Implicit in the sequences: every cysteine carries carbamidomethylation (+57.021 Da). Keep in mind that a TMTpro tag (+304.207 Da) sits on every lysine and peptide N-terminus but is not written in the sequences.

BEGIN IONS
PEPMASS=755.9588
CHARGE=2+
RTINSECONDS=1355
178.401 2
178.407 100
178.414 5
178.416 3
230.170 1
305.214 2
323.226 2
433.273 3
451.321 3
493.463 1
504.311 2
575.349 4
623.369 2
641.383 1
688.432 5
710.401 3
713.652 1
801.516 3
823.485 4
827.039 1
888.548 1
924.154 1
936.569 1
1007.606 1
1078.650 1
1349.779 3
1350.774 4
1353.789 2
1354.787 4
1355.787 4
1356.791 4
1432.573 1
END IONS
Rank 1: QAAILSGDK 99%
Modified residues: only the fixed ones | Molecular formula: C54[13C]14H117N13[15N]4O20 | Monoisotopic mass: 1509.9012 Da | Precursor error: +1.2 ppm | Share of listed intensity explained: 20% | Backbone bonds with an ion: 7 of 8 | Organism: Homo sapiens | Neutral mass: 1509.903 Da | Stretches of unproven order: G7-D8
Identified fragments: 451.321 (y(1) +K) | 623.369 (y(3) +GD) | 710.401 (y(4) +S) | 823.485 (y(5) +L) | 936.569 (y(6) +I) | 1007.606 (y(7) +A) | 1078.650 (y(8) +A) | 433.273 (b(1) +Q) | 504.311 (b(2) +A) | 575.349 (b(3) +A) | 688.432 (b(4) +I) | 801.516 (b(5) +L) | 888.548 (b(6) +S) | 305.214 (whole tag)

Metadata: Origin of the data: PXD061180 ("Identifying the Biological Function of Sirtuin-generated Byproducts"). Source organism: Homo sapiens. Recorded for this sample: strain: HCT116; material: cell lysate; extract: soluble fraction after 48-58 °C heat gradient; multiplexed treatments: water control, O-acetyl-ADP-ribose, ADP-ribose, nicotinamide, NAD, AMP (1 mM each). The protease used was trypsin. The instrument was Orbitrap Fusion Lumos, and the fragmentation method was HCD.